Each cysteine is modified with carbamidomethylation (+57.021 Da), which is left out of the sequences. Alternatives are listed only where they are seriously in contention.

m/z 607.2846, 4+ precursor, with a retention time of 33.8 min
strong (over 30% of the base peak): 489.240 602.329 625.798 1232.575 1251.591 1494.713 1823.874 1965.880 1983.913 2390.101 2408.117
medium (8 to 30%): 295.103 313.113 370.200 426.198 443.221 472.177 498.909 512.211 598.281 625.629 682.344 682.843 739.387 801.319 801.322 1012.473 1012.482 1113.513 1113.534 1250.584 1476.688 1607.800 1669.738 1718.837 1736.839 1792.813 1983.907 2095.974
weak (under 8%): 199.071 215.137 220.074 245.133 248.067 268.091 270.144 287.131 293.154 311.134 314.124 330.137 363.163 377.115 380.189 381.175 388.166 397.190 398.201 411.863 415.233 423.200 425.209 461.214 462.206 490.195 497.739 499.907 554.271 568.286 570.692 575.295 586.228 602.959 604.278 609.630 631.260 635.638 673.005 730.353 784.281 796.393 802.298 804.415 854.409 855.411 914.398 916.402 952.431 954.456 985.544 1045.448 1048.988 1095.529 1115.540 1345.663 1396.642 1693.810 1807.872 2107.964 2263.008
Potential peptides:
#1 QSNLCSEIMLHTGTDHLGQER 99%
Calculated monoisotopic mass: 2425.1114 Da
Error: -0.9 ppm
Bond coverage: 14 of 20
Observed mass: 2425.109 Da
Peak annotations:
489.24: y4
602.33: y5
739.39: y6
370.20: y6^2
854.41: y7
1012.48: y9
1113.53: y10
1250.58: y11
625.80: y11^2
682.34: y12^2
1494.71: y13
498.91: y13^3
1607.80: y14
804.42: y14^2
1736.84: y15
1823.87: y16
1983.91: y17
1048.99: y18^2
330.14: b3
443.22: b4
287.13: y2-17
293.15: y5-17^2
497.74: y9-18^2
1095.53: y10-18
1232.58: y11-18
1345.66: y12-18
1476.69: y13-18
1718.84: y15-18
1965.88: y17-18
199.07: b2-17
313.11: b3-17
425.21: b4-18
426.20: b4-17
586.23: b5-17
801.32: b7-18
802.30: b7-17
914.40: b8-18
1045.45: b9-18
1396.64: b12-18
1669.74: b15-18
415.23: a4
245.13: int(IM)
377.12: int(CSE)
388.17: int(NLC)
423.20: int(DHLG)
490.20: int(LCSE)
682.84: y12^2 M+1

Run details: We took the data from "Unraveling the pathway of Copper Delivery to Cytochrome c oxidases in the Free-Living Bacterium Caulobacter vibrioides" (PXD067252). The specimen is from Caulobacter vibrioides NA1000. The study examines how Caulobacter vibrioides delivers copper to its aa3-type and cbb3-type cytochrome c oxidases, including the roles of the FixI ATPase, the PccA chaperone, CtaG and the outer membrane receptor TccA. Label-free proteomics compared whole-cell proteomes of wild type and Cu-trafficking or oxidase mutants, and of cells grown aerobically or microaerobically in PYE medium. Recorded for this sample: strain: NA1000; material: whole cells. Digest: trypsin. Measured on timsTOF Pro.